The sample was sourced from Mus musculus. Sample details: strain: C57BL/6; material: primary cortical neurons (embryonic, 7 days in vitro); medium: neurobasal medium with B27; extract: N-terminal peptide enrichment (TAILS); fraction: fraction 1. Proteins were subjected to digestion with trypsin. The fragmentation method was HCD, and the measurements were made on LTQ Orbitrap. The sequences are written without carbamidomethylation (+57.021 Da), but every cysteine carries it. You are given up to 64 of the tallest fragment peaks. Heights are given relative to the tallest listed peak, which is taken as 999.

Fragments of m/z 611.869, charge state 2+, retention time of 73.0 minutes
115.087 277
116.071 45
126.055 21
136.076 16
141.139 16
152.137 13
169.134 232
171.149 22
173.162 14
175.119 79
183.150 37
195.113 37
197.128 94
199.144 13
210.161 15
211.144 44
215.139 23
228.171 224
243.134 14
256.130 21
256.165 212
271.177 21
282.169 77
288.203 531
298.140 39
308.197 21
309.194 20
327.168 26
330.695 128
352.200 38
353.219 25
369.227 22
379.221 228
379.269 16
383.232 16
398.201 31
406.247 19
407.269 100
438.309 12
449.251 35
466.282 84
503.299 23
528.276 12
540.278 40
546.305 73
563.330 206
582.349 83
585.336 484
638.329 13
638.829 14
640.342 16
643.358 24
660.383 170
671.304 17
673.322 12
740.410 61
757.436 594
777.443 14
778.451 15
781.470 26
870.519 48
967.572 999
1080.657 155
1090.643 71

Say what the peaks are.
- 175.119: y1+
- 369.227: y3+
- 466.282: y4+
- 563.330: y5+
- 282.169: y5++
- 660.383: y6+
- 330.695: y6++
- 757.436: y7+
- 379.221: y7++
- 870.519: y8+
- 967.572: y9+
- 1080.657: y10+
- 256.165: b2+
- 353.219: b3+
- 352.200: y3-NH3+
- 449.251: y4-NH3+
- 546.305: y5-NH3+
- 643.358: y6-NH3+
- 740.410: y7-NH3+
- 115.087: a1+
- 228.171: a2+
- 183.150: internal LP-CO
- 195.113: internal PP
- 211.144: internal LP
- 308.197: internal PLP

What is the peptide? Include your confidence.
(me2)-NLPLPPPPPPR [90%]